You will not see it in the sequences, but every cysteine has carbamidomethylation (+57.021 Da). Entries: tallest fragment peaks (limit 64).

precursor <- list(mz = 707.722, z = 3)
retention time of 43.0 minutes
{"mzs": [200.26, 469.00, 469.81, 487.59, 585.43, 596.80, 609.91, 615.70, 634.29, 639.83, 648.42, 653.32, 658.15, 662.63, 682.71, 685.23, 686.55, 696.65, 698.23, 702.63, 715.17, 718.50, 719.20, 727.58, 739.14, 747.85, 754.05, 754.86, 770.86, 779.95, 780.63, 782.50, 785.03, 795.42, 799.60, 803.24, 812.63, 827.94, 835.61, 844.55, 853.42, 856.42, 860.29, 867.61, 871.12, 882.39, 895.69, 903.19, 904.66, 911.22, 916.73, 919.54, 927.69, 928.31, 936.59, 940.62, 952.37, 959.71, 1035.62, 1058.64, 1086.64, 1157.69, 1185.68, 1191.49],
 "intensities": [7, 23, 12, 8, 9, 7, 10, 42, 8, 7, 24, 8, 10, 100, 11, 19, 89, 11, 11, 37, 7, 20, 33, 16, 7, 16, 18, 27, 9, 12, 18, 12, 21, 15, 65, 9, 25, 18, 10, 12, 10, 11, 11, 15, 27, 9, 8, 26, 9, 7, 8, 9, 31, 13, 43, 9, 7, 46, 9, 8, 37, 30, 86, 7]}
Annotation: 615.70 -> y7, 686.55 -> y8 +A, 799.60 -> y9 +L, 936.59 -> y10 +H, 469.00 -> y10^2, 1035.62 -> y11 +V, 698.23 -> y15^2, 754.86 -> y16^2 +L, 727.58 -> b7, 1086.64 -> b11, 1185.68 -> b12 +V, 718.50 -> b14^2 +HL, 754.05 -> b15^2 +A, 882.39 -> b19^2, 940.62 -> b10-18, 844.55 -> b18-18^2, 916.73 -> b20-18^2, 782.50 -> b16^2 or y9-17, 853.42 -> b18^2 or b9-18, 919.54 -> y19^2 or y10-17
Interpretation: AIVRSSLSGSQVHLAGAAGSPR (confidence 99%)
Mods: none
Calculated monoisotopic mass: 2120.1450 Da
Share of listed intensity explained: 43%
Bonds covered: 8 of 21
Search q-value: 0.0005
Source protein: Proline-rich transmembrane protein 2 isoform X1 (PRRT2, A0A6J0U1L7)
Species: Pogona vitticeps
Precursor neutral mass: 2120.144 Da

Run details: The origin of the sample is Pogona vitticeps. Proteins were proteolysed with trypsin. What were the spectra measured on? Orbitrap Fusion Lumos. MS2 resolution: low (0.5 m/z tolerance).